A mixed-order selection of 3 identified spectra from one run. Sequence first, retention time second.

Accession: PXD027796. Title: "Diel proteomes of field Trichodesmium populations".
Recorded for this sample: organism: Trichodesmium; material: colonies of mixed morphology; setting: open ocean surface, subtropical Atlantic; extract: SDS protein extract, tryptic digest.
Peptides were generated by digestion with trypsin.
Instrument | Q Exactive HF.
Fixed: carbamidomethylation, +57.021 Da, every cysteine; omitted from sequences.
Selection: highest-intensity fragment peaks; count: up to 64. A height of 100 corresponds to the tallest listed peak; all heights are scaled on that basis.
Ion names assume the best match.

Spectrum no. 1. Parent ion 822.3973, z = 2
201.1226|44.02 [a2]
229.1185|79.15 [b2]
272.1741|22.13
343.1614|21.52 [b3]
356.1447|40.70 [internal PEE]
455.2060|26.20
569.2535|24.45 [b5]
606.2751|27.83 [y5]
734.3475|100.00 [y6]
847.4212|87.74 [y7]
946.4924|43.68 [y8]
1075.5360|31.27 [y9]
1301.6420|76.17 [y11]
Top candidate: VENPEEVLQSNETR, 0.99
Recorded at 107.1 min

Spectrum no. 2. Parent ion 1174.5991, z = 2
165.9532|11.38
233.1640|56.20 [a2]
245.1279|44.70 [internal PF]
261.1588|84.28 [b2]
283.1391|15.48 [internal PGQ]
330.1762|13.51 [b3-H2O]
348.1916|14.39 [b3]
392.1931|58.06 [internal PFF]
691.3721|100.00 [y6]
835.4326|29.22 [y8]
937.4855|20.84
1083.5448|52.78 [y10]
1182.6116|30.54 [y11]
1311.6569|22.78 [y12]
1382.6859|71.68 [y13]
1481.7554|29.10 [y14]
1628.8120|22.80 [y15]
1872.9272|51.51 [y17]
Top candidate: FLSQPFFVAEVFTGSPGQYVK, 0.99
Recorded at 201.4 min

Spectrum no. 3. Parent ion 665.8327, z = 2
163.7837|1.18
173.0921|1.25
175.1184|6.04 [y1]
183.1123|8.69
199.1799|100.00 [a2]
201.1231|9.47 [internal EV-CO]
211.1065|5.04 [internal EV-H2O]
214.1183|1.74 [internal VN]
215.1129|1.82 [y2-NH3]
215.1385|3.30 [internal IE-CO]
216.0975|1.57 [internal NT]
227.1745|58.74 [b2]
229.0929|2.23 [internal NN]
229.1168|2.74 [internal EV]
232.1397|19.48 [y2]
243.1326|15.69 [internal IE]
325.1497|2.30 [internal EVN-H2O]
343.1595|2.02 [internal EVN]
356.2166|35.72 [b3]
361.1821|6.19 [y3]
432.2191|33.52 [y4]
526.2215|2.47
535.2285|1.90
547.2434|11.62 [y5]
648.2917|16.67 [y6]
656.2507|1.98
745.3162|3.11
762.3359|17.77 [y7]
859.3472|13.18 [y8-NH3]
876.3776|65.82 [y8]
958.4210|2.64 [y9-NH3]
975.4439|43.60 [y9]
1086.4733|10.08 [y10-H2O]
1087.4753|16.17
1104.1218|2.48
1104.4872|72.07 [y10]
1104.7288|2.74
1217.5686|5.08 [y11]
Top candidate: IIEVNNTDAEGR, 0.99
Recorded at 60.6 min